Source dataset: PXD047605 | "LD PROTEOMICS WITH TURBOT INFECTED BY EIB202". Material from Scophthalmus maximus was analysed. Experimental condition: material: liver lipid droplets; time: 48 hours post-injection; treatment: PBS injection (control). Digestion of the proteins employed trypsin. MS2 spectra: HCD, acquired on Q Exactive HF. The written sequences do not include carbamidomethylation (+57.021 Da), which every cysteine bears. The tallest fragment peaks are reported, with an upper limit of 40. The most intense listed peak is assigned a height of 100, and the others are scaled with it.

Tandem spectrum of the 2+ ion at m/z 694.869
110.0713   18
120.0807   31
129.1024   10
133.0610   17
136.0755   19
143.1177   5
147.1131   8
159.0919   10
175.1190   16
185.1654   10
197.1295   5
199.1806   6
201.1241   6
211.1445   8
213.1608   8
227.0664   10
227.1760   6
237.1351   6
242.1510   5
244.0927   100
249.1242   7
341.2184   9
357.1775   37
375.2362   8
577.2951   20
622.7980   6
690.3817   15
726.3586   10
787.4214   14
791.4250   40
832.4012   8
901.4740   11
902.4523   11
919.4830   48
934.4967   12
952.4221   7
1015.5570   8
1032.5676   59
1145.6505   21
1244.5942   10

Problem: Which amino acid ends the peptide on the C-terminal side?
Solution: Arginine, written R.

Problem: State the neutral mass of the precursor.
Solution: The calculation (m/z − 1.00728) × 2 returns 1387.723 Da.

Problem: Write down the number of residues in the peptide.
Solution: 12 amino acid residues.

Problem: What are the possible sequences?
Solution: DQILQTLSDLSR
Confidence: 0.90

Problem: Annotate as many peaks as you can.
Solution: y1 175.1190, internal-IL-CO 199.1806, internal-LS 201.1241, b2-NH3 227.0664, internal-IL 227.1760, internal-QI 242.1510, b2 244.0927, b3 357.1775, y3 375.2362, y5 577.2951, y6 690.3817, y7 791.4250, y8-H2O 901.4740, y8-NH3 902.4523, y8 919.4830, y9 1032.5676, y10 1145.6505

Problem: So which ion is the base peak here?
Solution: The signal at m/z 244.0927 corresponds to b2, namely the first 2 residues (DQ), charge 1+.

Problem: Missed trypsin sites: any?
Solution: None present.

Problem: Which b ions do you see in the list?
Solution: b2 and b3.